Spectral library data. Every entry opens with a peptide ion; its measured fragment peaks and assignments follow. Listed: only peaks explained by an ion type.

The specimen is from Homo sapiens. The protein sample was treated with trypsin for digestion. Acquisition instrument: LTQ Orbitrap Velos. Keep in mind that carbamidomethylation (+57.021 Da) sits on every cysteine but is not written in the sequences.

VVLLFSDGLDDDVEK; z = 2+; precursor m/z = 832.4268
120.080; 245 imm. F
129.101; 61 y1-H2O
171.149; 524 a2
199.144; 999 b2
199.180; 249 LL-CO internal
200.145; 55 b2 M+1
227.175; 220 LL internal
258.144; 87 y2-H2O
276.154; 78 y2
312.227; 470 b3
374.244; 85 LLF internal
490.250; 87 y4
605.275; 141 y5
720.306; 127 y6
890.424; 118 y8
1092.467; 96 y10
1239.544; 313 y11
Reliability: very strong

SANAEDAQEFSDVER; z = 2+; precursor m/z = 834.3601
131.081; 361 a2
158.092; 339 y1-NH3
159.076; 463 b2
175.119; 861 y1
186.087; 418 AN internal
273.119; 595 b3
304.161; 182 y2
315.129; 210 NAE internal
344.156; 296 b4
403.229; 802 y3
456.173; 146 b5-NH3
518.256; 226 y4
605.288; 478 y5
752.355; 730 y6
863.394; 124 y7-H2O
881.397; 624 y7
992.430; 258 y8-NH3
1009.453; 537 y8
1080.496; 999 y9
1178.503; 132 y10-NH3
1195.520; 921 y10
1306.556; 147 y11-H2O
1307.540; 134 y11-NH3
1324.564; 489 y11
1395.596; 292 y12
Reliability: very strong